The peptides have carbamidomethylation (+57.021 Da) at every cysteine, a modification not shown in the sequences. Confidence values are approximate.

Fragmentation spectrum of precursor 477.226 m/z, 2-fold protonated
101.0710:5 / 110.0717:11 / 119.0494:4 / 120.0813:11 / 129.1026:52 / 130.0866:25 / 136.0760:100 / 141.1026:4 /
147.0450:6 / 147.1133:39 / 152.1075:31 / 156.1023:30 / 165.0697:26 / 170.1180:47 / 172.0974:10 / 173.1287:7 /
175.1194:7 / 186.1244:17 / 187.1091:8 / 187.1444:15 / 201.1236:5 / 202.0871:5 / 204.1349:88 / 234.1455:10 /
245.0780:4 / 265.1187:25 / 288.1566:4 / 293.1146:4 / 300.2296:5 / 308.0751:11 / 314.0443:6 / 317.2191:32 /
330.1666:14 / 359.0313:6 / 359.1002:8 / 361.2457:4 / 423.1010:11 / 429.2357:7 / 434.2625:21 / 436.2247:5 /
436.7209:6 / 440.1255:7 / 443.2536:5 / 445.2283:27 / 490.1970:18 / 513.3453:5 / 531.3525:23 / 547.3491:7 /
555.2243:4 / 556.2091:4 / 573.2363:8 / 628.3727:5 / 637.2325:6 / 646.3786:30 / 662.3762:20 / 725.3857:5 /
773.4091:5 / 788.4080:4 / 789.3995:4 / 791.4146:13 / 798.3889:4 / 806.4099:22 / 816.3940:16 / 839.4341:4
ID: M(ox)CDK(hib)LGK
Match confidence: good
Matched intensity: 44%; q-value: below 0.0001; Protein match: Excitatory amino acid transporter 2 (Slc1a2, P43006); Residues: 37-43; Species: Mus musculus; Measured neutral mass: 952.437 Da; Order not shown by the fragments: none
Peaks accounted for:
* 129.1026 = y1-18
* 130.0866 = y1-17
* 147.1133 = y1
* 186.1244 = y2-18
* 187.1091 = y2-17
* 204.1349 = y2
* 308.0751 = b2
* 317.2191 = y3
* 359.1002 = b3-64
* 423.1010 = b3
* 443.2536 = DK(hib)L internal
* 445.2283 = p-64^2+
* 490.1970 = CDK(hib) internal
* 531.3525 = y4
* 573.2363 = b4-64
* 628.3727 = y5-18
* 637.2325 = b4
* 646.3786 = y5
* 806.4099 = y6

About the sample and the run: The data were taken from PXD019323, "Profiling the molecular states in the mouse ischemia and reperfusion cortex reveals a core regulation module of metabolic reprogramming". The sample was prepared from Mus musculus. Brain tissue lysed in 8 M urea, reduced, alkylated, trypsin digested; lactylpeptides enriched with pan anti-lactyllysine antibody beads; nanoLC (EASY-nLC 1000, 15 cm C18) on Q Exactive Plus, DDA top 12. Protease for the digest: trypsin. MS2 spectra: HCD, acquired on Q Exactive Plus.